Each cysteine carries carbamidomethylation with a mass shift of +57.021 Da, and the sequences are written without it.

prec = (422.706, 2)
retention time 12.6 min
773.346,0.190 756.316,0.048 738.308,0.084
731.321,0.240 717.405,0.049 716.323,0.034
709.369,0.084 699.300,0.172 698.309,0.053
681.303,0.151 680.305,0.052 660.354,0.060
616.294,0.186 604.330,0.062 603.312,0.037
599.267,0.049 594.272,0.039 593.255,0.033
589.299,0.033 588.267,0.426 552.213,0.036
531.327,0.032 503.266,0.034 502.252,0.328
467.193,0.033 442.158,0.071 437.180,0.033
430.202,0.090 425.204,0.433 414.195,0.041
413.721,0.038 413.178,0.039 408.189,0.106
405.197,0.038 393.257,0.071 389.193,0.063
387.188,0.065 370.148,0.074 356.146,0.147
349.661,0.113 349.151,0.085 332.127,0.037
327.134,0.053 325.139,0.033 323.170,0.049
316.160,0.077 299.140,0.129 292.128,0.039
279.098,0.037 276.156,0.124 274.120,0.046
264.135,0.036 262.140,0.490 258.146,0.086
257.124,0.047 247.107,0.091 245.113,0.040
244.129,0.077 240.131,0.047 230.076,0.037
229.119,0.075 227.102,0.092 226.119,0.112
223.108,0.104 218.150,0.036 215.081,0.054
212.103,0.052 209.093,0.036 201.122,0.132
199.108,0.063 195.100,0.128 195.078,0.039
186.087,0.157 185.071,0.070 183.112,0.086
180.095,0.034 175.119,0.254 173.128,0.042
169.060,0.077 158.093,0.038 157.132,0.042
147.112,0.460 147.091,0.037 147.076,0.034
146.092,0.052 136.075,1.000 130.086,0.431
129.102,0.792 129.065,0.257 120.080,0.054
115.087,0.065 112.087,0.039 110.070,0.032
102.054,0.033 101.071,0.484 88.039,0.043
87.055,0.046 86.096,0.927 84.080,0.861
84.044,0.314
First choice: IDNPEEK
Reliability: very strong
Chemical formula: C35H57N9O15 | Calculated monoisotopic mass: 843.3974 Da | Bonds covered: 6 of 6 | Organism: Pisum sativum | Observed mass: 843.397 Da
Fragment annotation: 84.044 [immonium E-H2O], 84.080 [immonium K-NH3], 86.096 [immonium L/I], 87.055 [immonium N], 88.039 [immonium D], 102.054 [immonium E], 129.102 [y1-H2O], 130.086 [y1-NH3], 147.112 [y1], 201.122 [a2], 229.119 [b2], 258.146 [y2-H2O], 276.156 [y2], 356.146 [int. PEE], 387.188 [y3-H2O], 405.197 [y3], 414.195 [parent-NH3^2], 502.252 [y4], 599.267 [y5-NH3], 616.294 [y5], 731.321 [y6]

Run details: Sample organism: Lathyrus oleraceus. Experimental condition: material: chloroplast membrane fraction; extract: sucrose gradient membrane fraction, in-gel tryptic digest. Proteolytic enzyme: trypsin. Data were collected on Orbitrap Eclipse.